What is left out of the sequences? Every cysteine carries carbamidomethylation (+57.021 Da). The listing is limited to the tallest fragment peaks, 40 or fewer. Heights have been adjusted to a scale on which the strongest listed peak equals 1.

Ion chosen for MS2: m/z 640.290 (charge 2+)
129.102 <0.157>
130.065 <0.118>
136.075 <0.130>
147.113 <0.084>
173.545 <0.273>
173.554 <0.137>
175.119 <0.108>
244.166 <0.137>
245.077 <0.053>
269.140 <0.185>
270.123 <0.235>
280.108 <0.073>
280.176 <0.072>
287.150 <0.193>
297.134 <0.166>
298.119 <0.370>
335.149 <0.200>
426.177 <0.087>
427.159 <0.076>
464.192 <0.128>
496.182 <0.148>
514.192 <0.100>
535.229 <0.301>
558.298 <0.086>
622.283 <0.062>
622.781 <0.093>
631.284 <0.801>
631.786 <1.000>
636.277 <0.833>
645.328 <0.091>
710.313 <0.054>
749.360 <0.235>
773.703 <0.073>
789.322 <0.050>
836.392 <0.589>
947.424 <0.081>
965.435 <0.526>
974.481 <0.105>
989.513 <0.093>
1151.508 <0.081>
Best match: QWESLTAECR
How sure: 99%
Matched intensity: 70% | Measured neutral mass: 1278.565 Da
Fragment annotation: y1+ (175.119) | a2+ (287.150) | b2-H2O+ (297.134) | b2-NH3+ (298.119) | y2+ (335.149) | b3-H2O+ (426.177) | b3-NH3+ (427.159) | y3+ (464.192) | b4-NH3+ (514.192) | y4+ (535.229) | prec-H2O++ (631.284) | prec-H2O++ isotope (631.786) | y5+ (636.277) | y6+ (749.360) | y7+ (836.392) | y8-H2O+ (947.424) | y8+ (965.435) | y9+ (1151.508)

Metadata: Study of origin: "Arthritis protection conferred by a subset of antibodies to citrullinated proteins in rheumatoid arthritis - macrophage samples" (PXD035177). The sample material stems from Mus musculus. Recorded for this sample: material: macrophage protein extract; treatment: LPS stimulation overnight; dose: 500 ng/ml LPS; extract: immunoprecipitation with biotinylated monoclonal antibody. Digestion enzyme: trypsin. Fragmentation: HCD; instrument: Orbitrap Fusion Lumos.